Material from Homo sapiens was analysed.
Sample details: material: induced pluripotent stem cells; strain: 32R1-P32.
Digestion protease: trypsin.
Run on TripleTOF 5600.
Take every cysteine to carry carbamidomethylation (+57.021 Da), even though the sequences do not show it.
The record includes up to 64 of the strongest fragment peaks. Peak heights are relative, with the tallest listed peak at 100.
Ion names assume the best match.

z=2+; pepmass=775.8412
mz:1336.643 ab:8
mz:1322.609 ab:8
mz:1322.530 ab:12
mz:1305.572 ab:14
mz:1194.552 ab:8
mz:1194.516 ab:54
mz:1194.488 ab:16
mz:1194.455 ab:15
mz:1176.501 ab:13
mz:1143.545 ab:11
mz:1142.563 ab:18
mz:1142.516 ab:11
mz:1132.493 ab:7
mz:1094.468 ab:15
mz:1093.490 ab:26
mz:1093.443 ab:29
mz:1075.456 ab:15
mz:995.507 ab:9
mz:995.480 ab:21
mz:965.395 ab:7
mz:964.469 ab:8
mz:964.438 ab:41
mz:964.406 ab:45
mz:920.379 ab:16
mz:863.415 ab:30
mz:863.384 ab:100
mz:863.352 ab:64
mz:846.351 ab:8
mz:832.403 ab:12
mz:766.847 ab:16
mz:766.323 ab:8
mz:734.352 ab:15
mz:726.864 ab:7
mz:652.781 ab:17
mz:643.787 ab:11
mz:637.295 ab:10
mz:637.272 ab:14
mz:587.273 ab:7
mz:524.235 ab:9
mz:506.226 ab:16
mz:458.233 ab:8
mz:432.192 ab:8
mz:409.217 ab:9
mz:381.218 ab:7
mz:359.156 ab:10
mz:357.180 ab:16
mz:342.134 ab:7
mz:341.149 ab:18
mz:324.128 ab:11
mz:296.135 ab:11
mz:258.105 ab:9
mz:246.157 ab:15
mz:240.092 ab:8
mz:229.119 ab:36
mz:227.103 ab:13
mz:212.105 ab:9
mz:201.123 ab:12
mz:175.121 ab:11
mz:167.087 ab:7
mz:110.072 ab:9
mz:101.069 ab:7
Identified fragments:
175.121,y1
201.123,a2
229.119,b2
246.157,y2
341.149,internal EQT-H2O
357.180,b3
359.156,internal EQT
432.192,y7^2+
458.233,b4
587.273,b5
637.272,y5
652.781,y11-H2O^2+
766.323,y6
766.847,p-H2O^2+
846.351,y7-NH3
863.384,y7
964.438,y8
1075.456,y9-H2O
1093.490,y9
1176.501,b10
1194.516,y10
1305.572,y11-NH3
1322.609,y11
Possible sequences:
* VEQTETPEMMEAR - 99%
Modified residues: none | Error: -4.8 ppm | Share of listed intensity explained: 47% | Taxon: Homo sapiens | Residues the ladder does not order: V1-E2